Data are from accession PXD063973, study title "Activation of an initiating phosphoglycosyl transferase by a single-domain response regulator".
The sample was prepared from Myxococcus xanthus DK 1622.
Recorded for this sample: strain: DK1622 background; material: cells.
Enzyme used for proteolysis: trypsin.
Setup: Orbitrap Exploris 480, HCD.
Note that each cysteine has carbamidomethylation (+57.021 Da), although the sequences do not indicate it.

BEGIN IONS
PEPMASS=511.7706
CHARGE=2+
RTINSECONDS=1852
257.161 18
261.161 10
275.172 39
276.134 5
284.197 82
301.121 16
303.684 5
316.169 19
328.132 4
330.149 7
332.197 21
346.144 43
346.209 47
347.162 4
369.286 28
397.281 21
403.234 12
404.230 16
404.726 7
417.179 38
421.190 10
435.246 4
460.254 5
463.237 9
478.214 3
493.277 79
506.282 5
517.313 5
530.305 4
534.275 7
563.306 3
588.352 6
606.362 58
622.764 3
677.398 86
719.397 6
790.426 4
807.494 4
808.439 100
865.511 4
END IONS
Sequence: DVMAIFAGKA 99%
Modifications: none | Chemical formula: C46H75N11O13S | Calculated monoisotopic mass: 1021.5267 Da | Share of listed intensity explained: 73% | Protein match: fructose-bisphosphate aldolase (MXAN_3743, Q1D5Z8) | Protein positions: 315-324 | Species: Myxococcus xanthus | Precursor neutral mass: 1021.527 Da | Stretches of unproven order: D1-V2, G8-A10
Annotated peaks:
275.172	y3
346.209	y4
493.277	y5
606.362	y6
303.684	y6++
677.398	y7
808.439	y8
404.726	y8++
346.144	b3
417.179	b4
257.161	y3-H2O
328.132	b3-H2O
261.161	int(IF)
276.134	int(FAG)
316.169	int(MAI)
332.197	int(AIF)
403.234	int(AIFA)
404.230	int(FAGK)
463.237	int(MAIF)